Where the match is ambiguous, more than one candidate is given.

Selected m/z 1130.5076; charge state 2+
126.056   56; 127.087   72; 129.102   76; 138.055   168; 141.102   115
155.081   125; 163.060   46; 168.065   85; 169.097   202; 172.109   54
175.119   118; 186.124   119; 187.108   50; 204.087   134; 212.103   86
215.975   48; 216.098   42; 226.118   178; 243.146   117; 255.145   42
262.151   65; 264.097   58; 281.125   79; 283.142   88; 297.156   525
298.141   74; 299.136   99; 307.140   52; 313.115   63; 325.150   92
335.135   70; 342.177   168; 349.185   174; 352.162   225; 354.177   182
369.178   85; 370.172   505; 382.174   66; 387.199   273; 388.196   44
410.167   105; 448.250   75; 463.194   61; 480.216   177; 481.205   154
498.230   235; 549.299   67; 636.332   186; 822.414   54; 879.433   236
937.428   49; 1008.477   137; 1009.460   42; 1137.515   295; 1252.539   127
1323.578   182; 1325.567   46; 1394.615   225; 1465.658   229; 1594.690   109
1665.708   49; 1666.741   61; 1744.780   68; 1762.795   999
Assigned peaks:
175.119  y1 +R
262.151  y2 +S
349.185  y3 +S
448.250  y4 +V
549.299  y5 +T
636.332  y6 +S
822.414  y7 +W
879.433  y8 +G
1137.515  y10 +EE
1323.578  y12 +AD
1394.615  y13 +A
1465.658  y14 +A
1594.690  y15 +E
1665.708  y16 +A
1762.795  y17 +P
299.136  b4
370.172  b5 +A
498.230  b6 +Q
937.428  b11
1008.477  b12 +A
1252.539  b14 +DE
1744.780  y17-H2O
281.125  b4-H2O
352.162  b5-H2O
480.216  b6-H2O
481.205  b6-NH3
342.177  a5
127.087  internal GP-CO
141.102  internal PA-CO
155.081  internal GP
169.097  internal PA
187.108  internal VS
212.103  internal GGP
226.118  internal QP
283.142  internal GGPA
297.156  internal PAQ
298.141  internal PAE
354.177  internal GPAQ
369.178  internal PAEA
Best hit: SGGPAQPAEAAADEEGWSTVSSR
Probability correct: 0.99
PTMs: none | Elemental formula: C93H142N28O38 | Calculated monoisotopic mass: 2259.0040 Da | Mass error: -1.5 ppm | Matched intensity: 77% | Bond coverage: 19 of 22 | Precursor neutral mass: 2259.001 Da | Residues whose order the peaks leave open: S1-P4

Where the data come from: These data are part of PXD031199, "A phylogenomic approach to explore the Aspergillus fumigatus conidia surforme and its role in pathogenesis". Conditions of this sample: material: conidial surface peptides (trypsin shaving); medium: potato dextrose agar. The digestion used trypsin. Spectra were acquired on Q Exactive HF.